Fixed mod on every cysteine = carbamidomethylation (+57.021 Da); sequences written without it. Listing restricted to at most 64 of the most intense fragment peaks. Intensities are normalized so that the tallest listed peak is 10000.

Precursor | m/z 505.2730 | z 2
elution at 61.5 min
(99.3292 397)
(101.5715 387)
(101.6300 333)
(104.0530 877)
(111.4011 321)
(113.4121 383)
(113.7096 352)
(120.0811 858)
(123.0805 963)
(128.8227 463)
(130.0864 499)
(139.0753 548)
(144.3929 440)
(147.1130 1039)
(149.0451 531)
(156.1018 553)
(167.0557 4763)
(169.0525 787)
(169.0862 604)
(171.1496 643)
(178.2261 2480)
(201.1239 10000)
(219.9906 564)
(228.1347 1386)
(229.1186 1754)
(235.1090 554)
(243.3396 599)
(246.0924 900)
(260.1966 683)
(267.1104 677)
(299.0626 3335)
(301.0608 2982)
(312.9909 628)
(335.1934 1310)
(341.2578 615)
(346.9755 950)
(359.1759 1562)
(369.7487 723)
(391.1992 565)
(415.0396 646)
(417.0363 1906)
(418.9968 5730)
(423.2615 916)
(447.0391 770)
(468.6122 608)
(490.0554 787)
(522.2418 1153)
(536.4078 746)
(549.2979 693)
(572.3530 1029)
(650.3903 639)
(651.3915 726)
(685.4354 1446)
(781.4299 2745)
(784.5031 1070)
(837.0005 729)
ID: DIMNIYIK (confidence 98%)
Mods: none; Elemental formula: C46H76N10O13S; Theoretical neutral mass: 1008.5314 Da; Error: +0.0 ppm; Explained intensity: 32%; Backbone bonds with an ion: 5 of 7; From protein: Protein SOC1 (PBANKA_0720200, A0A509AHT1); Measured neutral mass: 1008.531 Da; Order taken from the database: D1-I2, N4-I5
Labelled peaks: 104.0530 is imm(M), 130.0864 is y1-17, 147.1130 is y1, 201.1239 is a2, 229.1186 is b2, 260.1966 is y2, 359.1759 is IMN internal, 391.1992 is NIY internal, 423.2615 is y3, 522.2418 is MNIY internal, 650.3903 is y5, 781.4299 is y6

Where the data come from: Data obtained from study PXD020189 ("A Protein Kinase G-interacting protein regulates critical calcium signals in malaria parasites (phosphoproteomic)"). Source organism: Plasmodium berghei ANKA. Sample conditions: strain: ANKA. Proteolytic enzyme: trypsin. The experiment used Orbitrap Fusion Lumos as its mass spectrometer.